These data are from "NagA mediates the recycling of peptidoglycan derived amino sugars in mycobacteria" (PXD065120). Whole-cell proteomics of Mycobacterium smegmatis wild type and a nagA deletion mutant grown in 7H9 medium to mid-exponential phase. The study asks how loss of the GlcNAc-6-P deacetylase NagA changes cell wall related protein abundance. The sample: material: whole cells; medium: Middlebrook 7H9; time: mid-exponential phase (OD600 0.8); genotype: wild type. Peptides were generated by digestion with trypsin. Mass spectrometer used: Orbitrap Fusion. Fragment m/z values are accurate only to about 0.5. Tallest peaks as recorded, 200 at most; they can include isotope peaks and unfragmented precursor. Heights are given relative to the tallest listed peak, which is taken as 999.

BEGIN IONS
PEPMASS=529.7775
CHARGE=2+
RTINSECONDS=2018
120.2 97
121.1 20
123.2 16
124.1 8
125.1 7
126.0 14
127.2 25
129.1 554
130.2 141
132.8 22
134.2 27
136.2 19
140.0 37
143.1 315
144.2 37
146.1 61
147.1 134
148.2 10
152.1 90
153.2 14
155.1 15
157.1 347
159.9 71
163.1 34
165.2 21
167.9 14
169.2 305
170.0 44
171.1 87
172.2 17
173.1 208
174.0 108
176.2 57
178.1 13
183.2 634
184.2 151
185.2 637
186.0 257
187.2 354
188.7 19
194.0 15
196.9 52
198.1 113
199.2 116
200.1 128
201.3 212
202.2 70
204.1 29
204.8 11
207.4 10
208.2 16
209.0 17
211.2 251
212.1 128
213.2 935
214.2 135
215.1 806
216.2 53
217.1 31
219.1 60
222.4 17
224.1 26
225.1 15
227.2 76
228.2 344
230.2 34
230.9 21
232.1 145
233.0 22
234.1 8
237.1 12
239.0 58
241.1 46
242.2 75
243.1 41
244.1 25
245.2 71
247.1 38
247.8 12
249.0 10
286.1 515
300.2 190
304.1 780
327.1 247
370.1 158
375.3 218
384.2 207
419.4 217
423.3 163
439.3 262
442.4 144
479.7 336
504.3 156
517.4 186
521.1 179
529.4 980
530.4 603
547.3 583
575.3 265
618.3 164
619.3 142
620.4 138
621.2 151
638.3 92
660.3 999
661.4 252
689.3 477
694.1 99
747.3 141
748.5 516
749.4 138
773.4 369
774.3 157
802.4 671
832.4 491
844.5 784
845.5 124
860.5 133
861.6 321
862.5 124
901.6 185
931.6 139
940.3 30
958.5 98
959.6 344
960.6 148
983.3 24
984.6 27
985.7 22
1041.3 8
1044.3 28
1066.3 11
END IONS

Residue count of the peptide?
Residues: 9.

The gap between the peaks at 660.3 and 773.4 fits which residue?
Between the peaks lies a gap of 113.1, matching leucine or isoleucine (L/I), for which the residue mass is 113.1.

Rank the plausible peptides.
  VDALIQDER - 99%

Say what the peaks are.
157.1	y1-H2O
187.2	a2
215.1	b2
286.1	b3
304.1	y2
547.3	y4
660.3	y5
661.4	y5+i
773.4	y6
774.3	y6+i
844.5	y7
845.5	y7+i
959.6	y8
960.6	y8+i